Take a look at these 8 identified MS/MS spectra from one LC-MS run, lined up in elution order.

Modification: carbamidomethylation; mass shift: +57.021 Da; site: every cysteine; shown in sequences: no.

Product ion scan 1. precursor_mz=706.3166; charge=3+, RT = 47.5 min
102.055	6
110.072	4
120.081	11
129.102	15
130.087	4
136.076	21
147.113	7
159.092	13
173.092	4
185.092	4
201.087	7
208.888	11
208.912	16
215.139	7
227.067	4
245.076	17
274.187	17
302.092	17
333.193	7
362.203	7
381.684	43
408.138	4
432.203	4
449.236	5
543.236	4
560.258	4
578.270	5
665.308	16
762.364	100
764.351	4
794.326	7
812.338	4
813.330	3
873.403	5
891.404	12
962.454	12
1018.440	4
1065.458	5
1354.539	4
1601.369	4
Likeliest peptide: EDYFKEPSSAAEPSESSQK picked at isotope +1 (0.99)
Observed mass: 2115.928 Da (M+1 peak)
Stretches of unproven order: E1-D2, F4-E6, P7-A10, S17-Q18
Peak labels:
102.055  a1
120.081  F immonium
129.102  y1-H2O
130.087  y1-NH3
136.076  Y immonium
147.113  y1
173.092  y3-NH3++
185.092  int. PS
201.087  int. AE
227.067  b2-H2O
245.076  b2
362.203  y3
381.684  y7++
408.138  b3
432.203  y4-NH3
449.236  y4
578.270  y5
665.308  y6
762.364  y7
794.326  b6-H2O
812.338  b6
873.403  y8-H2O
891.404  y8
962.454  y9
1065.458  b9-H2O

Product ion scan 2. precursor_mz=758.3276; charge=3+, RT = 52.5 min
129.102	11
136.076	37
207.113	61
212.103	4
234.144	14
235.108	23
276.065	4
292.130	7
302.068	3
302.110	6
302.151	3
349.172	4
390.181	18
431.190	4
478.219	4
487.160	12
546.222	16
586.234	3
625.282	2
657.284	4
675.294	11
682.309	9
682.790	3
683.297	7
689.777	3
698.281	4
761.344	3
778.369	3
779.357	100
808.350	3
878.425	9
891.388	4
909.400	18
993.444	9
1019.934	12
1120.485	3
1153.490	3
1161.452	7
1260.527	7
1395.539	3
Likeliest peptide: AYGSGKEDTPNCDVPGFEN(deam)SK (0.99)
Observed mass: 2271.961 Da
Stretches of unproven order: A1-Y2, S4-D8, P10-N11, S20-K21
Peak labels:
129.102  y1-H2O
136.076  Y immonium
207.113  a2
212.103  int. PN
234.144  y2
235.108  b2
276.065  int. CD
292.130  b3
302.151  int. PGF
349.172  y3
390.181  y7++
431.190  int. PGFE
478.219  y4
487.160  int. PNCD
546.222  int. PGFEN(deam)
625.282  y5
682.309  y6
682.790  y12++
689.777  b13-NH3++
698.281  b13++
761.344  y7-H2O
779.357  y7
808.350  b8
878.425  y8
891.388  b9-H2O
909.400  b9
993.444  y9
1019.934  y19++
1120.485  b11
1153.490  y10
1395.539  b13

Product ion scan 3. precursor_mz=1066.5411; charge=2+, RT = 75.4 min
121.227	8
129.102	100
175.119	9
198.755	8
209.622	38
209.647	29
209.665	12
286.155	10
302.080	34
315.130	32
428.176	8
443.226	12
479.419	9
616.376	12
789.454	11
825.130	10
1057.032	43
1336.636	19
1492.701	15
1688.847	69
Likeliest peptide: EGGAKPVGVFVEDDDNTILR picked at isotope +1 (0.90)
Observed mass: 2131.068 Da (M+1 peak)
Stretches of unproven order: E1-A4, P6-V9, F10-D15, N16-L19
Peak labels:
175.119  y1
315.130  b4
443.226  b5
616.376  y5
1057.032  precursor-H2O++
1336.636  y11
1688.847  y15

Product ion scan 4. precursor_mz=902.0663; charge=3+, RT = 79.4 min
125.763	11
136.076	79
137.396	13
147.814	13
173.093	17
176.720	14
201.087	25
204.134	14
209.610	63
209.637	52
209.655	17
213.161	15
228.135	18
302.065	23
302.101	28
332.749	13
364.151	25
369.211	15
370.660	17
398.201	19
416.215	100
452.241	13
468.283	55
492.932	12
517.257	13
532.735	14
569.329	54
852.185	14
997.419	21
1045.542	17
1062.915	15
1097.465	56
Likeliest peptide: EAYLNM(ox)FSGHNLNVTCGDFTPDGK picked at isotope +1 (0.85)
Observed mass: 2703.177 Da (M+1 peak)
Stretches of unproven order: E1-A2, L4-V14, T15-F19, P21-D22, G23-K24
Peak labels:
136.076  Y immonium
173.093  a2
201.087  b2
204.134  y2
364.151  b3
398.201  y4-H2O
416.215  y4
517.257  y5
1097.465  y10

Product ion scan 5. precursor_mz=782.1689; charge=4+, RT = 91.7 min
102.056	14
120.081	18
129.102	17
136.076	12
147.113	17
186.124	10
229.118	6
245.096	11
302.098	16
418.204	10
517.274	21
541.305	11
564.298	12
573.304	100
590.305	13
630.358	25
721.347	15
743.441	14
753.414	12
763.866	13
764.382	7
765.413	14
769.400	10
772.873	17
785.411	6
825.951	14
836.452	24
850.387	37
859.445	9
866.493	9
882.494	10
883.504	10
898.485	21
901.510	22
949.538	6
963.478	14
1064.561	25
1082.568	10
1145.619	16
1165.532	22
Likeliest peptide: GKIEDIELPEKADVLISEPM(ox)GTLLVNER picked at isotope +1 (0.90)
Observed mass: 3124.646 Da (M+1 peak)
Stretches of unproven order: G1-K2, I3-E7, P9-L15, S17-E18, P19-M20, G21-T22, N26-R28
Peak labels:
102.056  E immonium
186.124  b2
229.118  int. DI
245.096  int. PM(ox)
418.204  y3
517.274  y4
541.305  y10-CH4SO++
564.298  y10-H2O++
573.304  y10++
630.358  y5
743.441  y6
785.411  b7
825.951  b15++
882.494  b16++
883.504  y8-H2O
898.485  b8
901.510  y8

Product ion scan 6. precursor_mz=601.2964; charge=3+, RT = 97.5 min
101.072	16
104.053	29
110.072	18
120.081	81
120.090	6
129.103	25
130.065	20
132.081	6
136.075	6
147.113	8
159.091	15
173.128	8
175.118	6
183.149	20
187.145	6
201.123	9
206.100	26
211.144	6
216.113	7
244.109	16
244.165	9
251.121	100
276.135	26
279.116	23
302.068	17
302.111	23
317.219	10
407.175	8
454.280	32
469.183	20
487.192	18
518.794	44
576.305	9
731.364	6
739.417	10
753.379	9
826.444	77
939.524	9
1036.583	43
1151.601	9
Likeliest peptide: MFQGWDPLSDAVHGLK picked at isotope +1 (0.99)
Observed mass: 1800.867 Da (M+1 peak)
Stretches of unproven order: M1-F2, G4-W5, D10-V12, G14-L15
Peak labels:
101.072  Q immonium
104.053  M immonium
110.072  H immonium
120.081  F immonium
129.103  y1-H2O
147.113  y1
159.091  W immonium
173.128  int. LS-CO
183.149  int. PL-CO
201.123  int. LS
211.144  int. PL
216.113  int. GW-CO
244.109  int. GW
251.121  a2
276.135  int. FQ
279.116  b2
317.219  y3
407.175  b3
454.280  y4
487.192  int. QGWD
518.794  y10++
576.305  y11++
739.417  y7
753.379  y14-NH3++
826.444  y8
939.524  y9
1036.583  y10
1151.601  y11

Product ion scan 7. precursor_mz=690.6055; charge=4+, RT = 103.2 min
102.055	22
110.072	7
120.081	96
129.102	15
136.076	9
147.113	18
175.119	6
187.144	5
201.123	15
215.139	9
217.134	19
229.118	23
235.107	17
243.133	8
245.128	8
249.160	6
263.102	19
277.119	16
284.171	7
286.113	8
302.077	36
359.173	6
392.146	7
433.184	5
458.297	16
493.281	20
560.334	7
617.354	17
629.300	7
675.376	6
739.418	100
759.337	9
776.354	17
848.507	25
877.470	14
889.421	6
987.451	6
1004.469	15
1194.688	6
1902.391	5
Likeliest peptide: NGNFTLELDFEPFNASIPRPTLHK picked at isotope +2 (0.90)
Observed mass: 2758.393 Da (M+2 peak)
Stretches of unproven order: N1-N3, T5-E7, L8-D9, F10-E11, P12-F13, A15-I17, P18-L22
Peak labels:
102.055  E immonium
110.072  H immonium
120.081  F immonium
129.102  y1-H2O
147.113  y1
187.144  int. TL-CO
201.123  int. SI
215.139  int. TL
217.134  int. PF-CO
229.118  int. LD
235.107  int. DF-CO
243.133  int. LE
245.128  int. PF
263.102  int. DF
277.119  int. FE
284.171  y2
286.113  b3
359.173  int. PFN
392.146  int. DFE
433.184  b4
493.281  y13+++
560.334  y10++
617.354  y11++
629.300  b6-H2O
739.418  y13++
759.337  b7-NH3
776.354  b7
848.507  y7
877.470  y15++
987.451  b9-NH3
1004.469  b9

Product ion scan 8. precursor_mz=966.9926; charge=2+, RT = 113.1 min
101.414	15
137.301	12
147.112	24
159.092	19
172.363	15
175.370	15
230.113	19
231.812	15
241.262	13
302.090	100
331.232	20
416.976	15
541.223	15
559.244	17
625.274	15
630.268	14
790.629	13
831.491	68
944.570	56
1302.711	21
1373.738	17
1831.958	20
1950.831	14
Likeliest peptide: EATQEADGWISATIQALK picked at isotope +1 (0.90)
Observed mass: 1931.971 Da (M+1 peak)
Stretches of unproven order: E1-E5, D7-W9, S11-Q15, A16-L17
Peak labels:
147.112  y1
159.092  W immonium
230.113  int. TQ
331.232  y3
541.223  b5-H2O
559.244  b5
630.268  b6
831.491  y8
944.570  y9
1302.711  y12
1373.738  y13

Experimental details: The sample was obtained from Arabidopsis thaliana. Experimental condition: strain: Columbia-0; genotype: wild type. Digestion enzyme: trypsin. The spectra come from Q Exactive HF, and fragmentation was by HCD.